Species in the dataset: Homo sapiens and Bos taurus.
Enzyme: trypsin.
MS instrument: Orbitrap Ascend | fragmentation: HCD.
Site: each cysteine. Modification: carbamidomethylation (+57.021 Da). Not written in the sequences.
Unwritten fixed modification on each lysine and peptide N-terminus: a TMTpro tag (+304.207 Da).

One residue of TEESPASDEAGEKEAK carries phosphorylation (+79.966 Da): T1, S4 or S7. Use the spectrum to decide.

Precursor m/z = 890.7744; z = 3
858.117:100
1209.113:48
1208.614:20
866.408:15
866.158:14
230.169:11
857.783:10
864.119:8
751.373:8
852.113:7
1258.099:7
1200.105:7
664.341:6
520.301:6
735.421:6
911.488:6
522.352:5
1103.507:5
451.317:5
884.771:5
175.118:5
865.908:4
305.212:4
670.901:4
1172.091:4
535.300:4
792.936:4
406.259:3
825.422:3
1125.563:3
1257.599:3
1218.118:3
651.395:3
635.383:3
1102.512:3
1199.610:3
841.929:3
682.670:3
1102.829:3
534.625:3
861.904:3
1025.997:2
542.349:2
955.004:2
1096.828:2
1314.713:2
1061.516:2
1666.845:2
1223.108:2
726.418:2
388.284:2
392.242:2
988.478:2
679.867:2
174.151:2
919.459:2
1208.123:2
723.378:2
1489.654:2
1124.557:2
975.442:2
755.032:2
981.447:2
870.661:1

The site of modification is S7; the peptide is TEESPAS(ph)DEAGEKEAK. There is a fit between b4 at 751.373 and b6 at 919.459 and S7, and none between b4 at 751.373 and b6 at 919.459 and S4. With the modification on S7 there is a fit to b2 at 535.300, b3 at 664.341 and b4 at 751.373; with it on T1 there is not.

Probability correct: 99%
Fragment annotation:
305.21 tag ion
406.26 b1
451.32 y1
522.35 y2
535.30 b2
542.35 y4 2+
635.38 y6 2+
651.40 y3
664.34 b3
670.90 y7 2+
723.38 a4
726.42 y8-H2O 2+
735.42 y8 2+
751.37 b4
792.94 y9 2+
858.12 precursor-H3PO4 3+
884.77 precursor-H2O 3+
911.49 y12-H3PO4 2+
919.46 b6
955.00 y13-H3PO4 2+
988.48 b7-H3PO4
1026.00 b14-H3PO4 2+
1061.52 b15-H3PO4 2+
1103.51 b8-H3PO4
1489.65 b12-H3PO4